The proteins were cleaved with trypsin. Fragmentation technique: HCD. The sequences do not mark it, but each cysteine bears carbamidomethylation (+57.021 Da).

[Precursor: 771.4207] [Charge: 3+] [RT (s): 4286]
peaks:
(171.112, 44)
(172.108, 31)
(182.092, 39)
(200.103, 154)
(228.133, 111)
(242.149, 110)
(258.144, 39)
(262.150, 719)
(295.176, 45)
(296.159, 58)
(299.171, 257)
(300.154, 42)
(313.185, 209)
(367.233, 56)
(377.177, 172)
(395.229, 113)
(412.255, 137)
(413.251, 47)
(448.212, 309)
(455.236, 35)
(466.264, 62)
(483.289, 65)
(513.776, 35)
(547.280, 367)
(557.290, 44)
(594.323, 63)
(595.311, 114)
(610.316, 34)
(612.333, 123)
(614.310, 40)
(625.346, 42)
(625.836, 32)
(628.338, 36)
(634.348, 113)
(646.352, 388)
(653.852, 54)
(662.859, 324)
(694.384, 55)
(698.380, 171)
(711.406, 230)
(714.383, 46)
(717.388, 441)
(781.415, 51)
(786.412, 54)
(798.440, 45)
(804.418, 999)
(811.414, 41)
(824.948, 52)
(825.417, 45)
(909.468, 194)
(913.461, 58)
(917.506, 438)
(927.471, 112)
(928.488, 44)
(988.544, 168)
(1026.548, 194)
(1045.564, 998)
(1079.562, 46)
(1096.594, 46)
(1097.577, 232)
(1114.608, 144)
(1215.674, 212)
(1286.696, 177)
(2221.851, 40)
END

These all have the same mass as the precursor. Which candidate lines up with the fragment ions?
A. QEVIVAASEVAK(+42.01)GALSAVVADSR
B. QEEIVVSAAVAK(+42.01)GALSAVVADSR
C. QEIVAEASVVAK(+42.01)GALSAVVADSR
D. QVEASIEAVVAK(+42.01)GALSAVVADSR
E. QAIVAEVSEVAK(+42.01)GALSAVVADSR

Option: E; peptide: QAIVAEVSEVAK(+42.01)GALSAVVADSR. A count of matched b and y ions gives 20 for A, 19 for B, 19 for C, 21 for D and 25 for E.

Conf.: probable, 90%
Fragment matches: int(VA) at 171.112, a2 at 172.108, b2-18 at 182.092, b2 at 200.103, int(K(+42.01)G) at 228.133, int(AK(+42.01)) at 242.149, int(SAV) at 258.144, y2 at 262.150, b3-18 at 295.176, b3-17 at 296.159, int(AK(+42.01)G) at 299.171, int(VAE) at 300.154, b3 at 313.185, y3 at 377.177, b4-17 at 395.229, b4 at 412.255, y4 at 448.212, b5-17 at 466.264, b5 at 483.289, y5 at 547.280, b6-18 at 594.323, b6-17 at 595.311, b6 at 612.333, b12-18(2+) at 625.346, b12-17(2+) at 625.836, y6-18 at 628.338, b12(2+) at 634.348, y6 at 646.352, b13-18(2+) at 653.852, b13(2+) at 662.859, b7-17 at 694.384, b14(2+) at 698.380, b7 at 711.406, y7 at 717.388, b8-17 at 781.415, y8-18 at 786.412, b8 at 798.440, y8 at 804.418, b17-18(2+) at 824.948, b9-18 at 909.468, y9 at 917.506, b9 at 927.471, y10 at 988.544, b10 at 1026.548, y11 at 1045.564, b11-18 at 1079.562, b11 at 1097.577, y12 at 1215.674, y13 at 1286.696